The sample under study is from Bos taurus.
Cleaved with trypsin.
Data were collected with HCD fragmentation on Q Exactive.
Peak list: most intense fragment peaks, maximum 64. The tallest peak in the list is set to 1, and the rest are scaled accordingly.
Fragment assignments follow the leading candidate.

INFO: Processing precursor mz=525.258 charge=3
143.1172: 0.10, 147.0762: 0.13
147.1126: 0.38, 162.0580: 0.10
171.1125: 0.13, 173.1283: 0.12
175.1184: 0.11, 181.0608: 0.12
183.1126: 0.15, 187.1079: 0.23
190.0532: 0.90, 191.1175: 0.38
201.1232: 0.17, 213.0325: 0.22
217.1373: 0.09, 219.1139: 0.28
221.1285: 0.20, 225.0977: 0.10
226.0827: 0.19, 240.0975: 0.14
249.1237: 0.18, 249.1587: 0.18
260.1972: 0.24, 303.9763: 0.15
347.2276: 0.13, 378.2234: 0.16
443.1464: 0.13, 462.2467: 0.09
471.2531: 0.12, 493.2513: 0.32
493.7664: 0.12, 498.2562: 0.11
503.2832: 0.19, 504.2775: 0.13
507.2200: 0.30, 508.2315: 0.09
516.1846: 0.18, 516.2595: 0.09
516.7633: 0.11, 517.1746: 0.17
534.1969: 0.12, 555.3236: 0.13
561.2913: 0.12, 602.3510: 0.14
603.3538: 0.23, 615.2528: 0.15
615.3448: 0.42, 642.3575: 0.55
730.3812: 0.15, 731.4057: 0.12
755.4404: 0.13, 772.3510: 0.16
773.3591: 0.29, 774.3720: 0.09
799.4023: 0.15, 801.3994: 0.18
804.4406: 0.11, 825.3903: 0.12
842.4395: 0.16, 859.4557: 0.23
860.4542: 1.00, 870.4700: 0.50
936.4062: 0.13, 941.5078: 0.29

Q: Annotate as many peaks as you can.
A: 147.1126 y1, 260.1972 y2, 347.2276 y3, 555.3236 y5, 642.3575 y6, 755.4404 y7, 378.2234 y7^2, 870.4700 y8, 941.5078 y9, 471.2531 y9^2, 534.1969 b5, 462.2467 y9-H2O^2, 225.0977 b2-H2O, 226.0827 b2-NH3, 516.1846 b5-H2O, 517.1746 b5-NH3, 615.2528 b6-H2O

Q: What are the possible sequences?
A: QNSGM[Oxidation]VADLSAHSLK
Probability: 0.99